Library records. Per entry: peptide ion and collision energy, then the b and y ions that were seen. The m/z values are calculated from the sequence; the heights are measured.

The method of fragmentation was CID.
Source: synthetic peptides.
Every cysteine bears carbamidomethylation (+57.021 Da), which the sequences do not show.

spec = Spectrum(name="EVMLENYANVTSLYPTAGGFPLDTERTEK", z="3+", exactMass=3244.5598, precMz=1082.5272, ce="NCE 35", masses=np.array([360.159, 473.243, 533.304, 544.783, 602.285, 618.317, 646.828, 662.347, 675.338, 710.857, 716.328, 761.381, 763.394, 809.907, 878.421, 879.392, 891.439, 947.981, 950.429, 991.505, 1042.021, 1064.472, 1088.558, 1148.576, 1163.540, 1184.095, 1235.627, 1264.588, 1265.627, 1292.648, 1322.648, 1349.670, 1351.620, 1387.169, 1464.704, 1509.232, 1618.807, 1627.767]), heights=np.array([0.02, 0.03, 0.02, 0.14, 0.03, 0.02, 0.04, 0.02, 0.13, 0.03, 0.03, 0.03, 0.06, 1.00, 0.04, 0.07, 0.55, 0.12, 0.04, 0.27, 0.60, 0.06, 0.04, 0.36, 0.08, 0.70, 0.02, 0.03, 0.32, 0.01, 0.62, 0.01, 0.02, 0.51, 0.04, 0.03, 0.02, 0.07]), ion=["b3", "b4", "y4", "y9 2+", "b5", "y10 2+", "y11 2+", "y5", "y12 2+", "y13 2+", "b6", "y14 2+", "y6", "y15 2+", "y7", "b7", "y16 2+", "y17 2+", "b8", "y8", "y19 2+", "b9", "y9", "y21 2+", "b10", "y22 2+", "y10", "b11", "y23 2+", "y11", "y24 2+", "y12", "b12", "y25 2+", "b13", "y27 2+", "y15", "b14"])

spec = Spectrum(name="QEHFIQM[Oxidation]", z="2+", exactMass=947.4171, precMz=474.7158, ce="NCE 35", masses=np.array([166.053, 294.112, 328.164, 346.165, 392.193, 395.167, 407.196, 410.687, 542.236, 554.264, 655.320, 691.323, 783.378]), heights=np.array([1.00, 0.38, 0.06, 0.02, 0.21, 0.04, 0.08, 0.21, 0.06, 0.08, 0.50, 0.02, 0.98]), ion=["y1", "y2", "b5 2+", "y5 2+", "b6 2+", "b3", "y3", "y6 2+", "b4", "y4", "b5", "y5", "b6"])

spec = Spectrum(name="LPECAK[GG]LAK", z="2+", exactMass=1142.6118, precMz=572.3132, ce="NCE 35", masses=np.array([211.144, 218.150, 331.234, 340.187, 467.245, 500.217, 515.771, 644.409, 804.440, 813.392, 926.476, 933.482, 997.514, 1030.535]), heights=np.array([0.01, 0.02, 0.02, 0.02, 0.02, 0.01, 1.00, 0.04, 0.08, 0.03, 0.03, 0.10, 0.06, 0.02]), ion=["b2", "y2", "y3", "b3", "y7 2+", "b4", "y8 2+", "y5", "y6", "b6", "b7", "y7", "b8", "y8"])

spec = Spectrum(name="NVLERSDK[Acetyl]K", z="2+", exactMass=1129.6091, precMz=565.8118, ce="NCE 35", masses=np.array([214.119, 317.218, 327.203, 456.245, 459.256, 492.759, 508.790, 519.277, 612.346, 675.378, 699.378, 804.421, 814.405, 917.505, 984.511]), heights=np.array([0.05, 0.72, 0.03, 0.02, 0.17, 0.02, 0.08, 0.03, 0.03, 0.09, 0.01, 0.11, 1.00, 0.27, 0.18]), ion=["b2", "y2", "b3", "b4", "y7 2+", "b8 2+", "y8 2+", "y4", "b5", "y5", "b6", "y6", "b7", "y7", "b8"])

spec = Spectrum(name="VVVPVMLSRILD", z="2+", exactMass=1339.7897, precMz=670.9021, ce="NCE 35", masses=np.array([199.144, 247.129, 298.213, 358.719, 360.213, 395.265, 424.239, 473.773, 491.299, 494.334, 516.314, 522.299, 547.841, 571.834, 603.346, 604.383, 621.368, 625.374, 716.430, 738.458, 825.490, 847.471, 946.539, 981.591, 1043.592, 1094.675, 1142.660, 1241.729]), heights=np.array([0.05, 0.10, 0.10, 0.02, 0.03, 0.07, 0.04, 0.03, 0.27, 0.05, 0.05, 0.59, 0.55, 0.29, 0.17, 1.00, 0.20, 0.27, 0.15, 0.08, 0.03, 0.09, 0.04, 0.14, 0.71, 0.42, 0.10, 0.02]), ion=["b2", "y2", "b3", "y6 2+", "y3", "b4", "y7 2+", "y8 2+", "b9 2+", "b5", "y4", "y9 2+", "b10 2+", "y10 2+", "y5", "b11 2+", "y11 2+", "b6", "y6", "b7", "b8", "y7", "y8", "b9", "y9", "b10", "y10", "y11"])

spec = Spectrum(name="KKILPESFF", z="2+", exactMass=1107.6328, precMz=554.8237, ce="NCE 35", masses=np.array([166.086, 257.197, 313.155, 355.234, 370.281, 398.750, 400.187, 472.284, 483.365, 529.229, 580.418, 626.282, 709.461, 739.366, 796.493, 852.450, 943.561, 980.545]), heights=np.array([0.06, 0.06, 0.14, 0.03, 0.13, 0.01, 0.04, 0.92, 0.85, 0.01, 0.04, 1.00, 0.17, 0.18, 0.19, 0.04, 0.28, 0.07]), ion=["y1", "b2", "y2", "b6 2+", "b3", "b7 2+", "y3", "b8 2+", "b4", "y4", "b5", "y5", "b6", "y6", "b7", "y7", "b8", "y8"])

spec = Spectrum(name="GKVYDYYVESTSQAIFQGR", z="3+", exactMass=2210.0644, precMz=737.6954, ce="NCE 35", masses=np.array([232.140, 360.199, 410.227, 445.208, 448.255, 453.743, 504.267, 507.267, 547.783, 559.264, 563.282, 602.780, 612.304, 620.352, 653.304, 661.839, 691.389, 696.820, 726.346, 743.370, 760.849, 796.367, 819.447, 824.902, 852.909, 889.409, 906.479, 926.444, 963.947, 988.477, 990.473, 1007.527, 1018.984, 1094.559, 1117.520, 1204.552, 1223.601, 1305.600, 1392.632, 1520.690]), heights=np.array([0.10, 0.16, 0.03, 0.01, 0.01, 0.02, 0.02, 1.00, 0.04, 0.05, 0.05, 0.07, 0.04, 0.64, 0.07, 0.04, 0.42, 0.08, 0.92, 0.02, 0.20, 0.65, 0.20, 0.04, 0.97, 0.08, 0.16, 0.33, 0.02, 0.12, 0.70, 0.04, 0.13, 0.04, 0.06, 0.03, 0.01, 0.03, 0.01, 0.02]), ion=["y2", "y3", "y7 2+", "b7 2+", "b4", "y8 2+", "y9 2+", "y4", "y10 2+", "b9 2+", "b5", "b10 2+", "y11 2+", "y5", "b11 2+", "y12 2+", "y6", "b12 2+", "b6", "y13 2+", "b13 2+", "b14 2+", "y7", "y14 2+", "b15 2+", "b7", "y8", "b16 2+", "y16 2+", "b8", "b17 2+", "y9", "b18 2+", "y10", "b9", "b10", "y11", "b11", "b12", "b13"])

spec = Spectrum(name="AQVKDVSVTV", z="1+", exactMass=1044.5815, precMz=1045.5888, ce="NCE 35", masses=np.array([299.171, 427.266, 542.293, 641.362, 728.394, 747.425, 827.462, 846.493, 928.510]), heights=np.array([0.01, 0.02, 0.11, 0.42, 0.15, 0.12, 1.00, 0.09, 0.37]), ion=["b3", "b4", "b5", "b6", "b7", "y7", "b8", "y8", "b9"])

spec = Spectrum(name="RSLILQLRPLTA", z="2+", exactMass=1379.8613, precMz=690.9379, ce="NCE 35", masses=np.array([356.229, 357.224, 399.745, 401.239, 412.771, 456.287, 470.309, 490.822, 512.829, 539.348, 557.341, 569.371, 583.393, 595.890, 612.887, 646.414, 670.425, 711.451, 798.483, 824.535, 911.567, 980.636, 1024.651, 1077.689]), heights=np.array([0.01, 0.05, 0.02, 0.10, 0.02, 0.01, 0.05, 0.57, 0.02, 0.08, 0.14, 0.03, 0.15, 0.15, 0.04, 1.00, 0.25, 0.19, 0.28, 0.17, 0.32, 0.07, 0.19, 0.01]), ion=["b6 2+", "b3", "y7 2+", "y4", "b7 2+", "y8 2+", "b4", "b8 2+", "y9 2+", "b9 2+", "y5", "y10 2+", "b5", "b10 2+", "y11 2+", "b11 2+", "y6", "b6", "y7", "b7", "y8", "b8", "y9", "b9"])

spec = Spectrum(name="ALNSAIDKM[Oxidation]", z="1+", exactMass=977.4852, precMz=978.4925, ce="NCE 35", masses=np.array([294.148, 299.171, 386.203, 409.175, 457.241, 522.259, 570.325, 593.296, 680.328, 685.352, 794.371, 813.446, 907.455]), heights=np.array([0.22, 0.08, 0.09, 0.82, 0.85, 0.42, 0.88, 0.18, 0.40, 1.00, 0.41, 0.82, 0.02]), ion=["y2", "b3", "b4", "y3", "b5", "y4", "b6", "y5", "y6", "b7", "y7", "b8", "y8"])

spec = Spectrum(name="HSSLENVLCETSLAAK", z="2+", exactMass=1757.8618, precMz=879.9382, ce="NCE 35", masses=np.array([289.187, 312.130, 402.271, 425.214, 489.303, 520.745, 554.257, 585.266, 590.351, 603.313, 635.790, 667.835, 668.300, 679.306, 719.393, 724.377, 735.848, 767.368, 771.367, 806.885, 811.409, 992.508, 1040.483, 1091.577, 1169.526, 1205.620, 1270.573, 1334.662, 1357.605, 1447.746, 1470.689, 1534.778, 1541.726, 1612.764, 1621.810]), heights=np.array([0.08, 0.05, 0.02, 0.08, 0.15, 0.05, 0.30, 0.18, 0.20, 0.05, 0.10, 0.05, 0.18, 0.05, 0.25, 0.02, 0.02, 0.50, 0.25, 0.95, 0.10, 1.00, 0.27, 0.27, 0.22, 0.62, 0.08, 0.30, 0.08, 0.20, 0.18, 0.65, 0.30, 0.20, 0.18]), ion=["y3", "b3", "y4", "b4", "y5", "b9 2+", "b5", "b10 2+", "y6", "y11 2+", "b11 2+", "y12 2+", "b6", "b12 2+", "y7", "y13 2+", "b13 2+", "b7", "b14 2+", "b15 2+", "y15 2+", "y9", "b9", "y10", "b10", "y11", "b11", "y12", "b12", "y13", "b13", "y14", "b14", "b15", "y15"])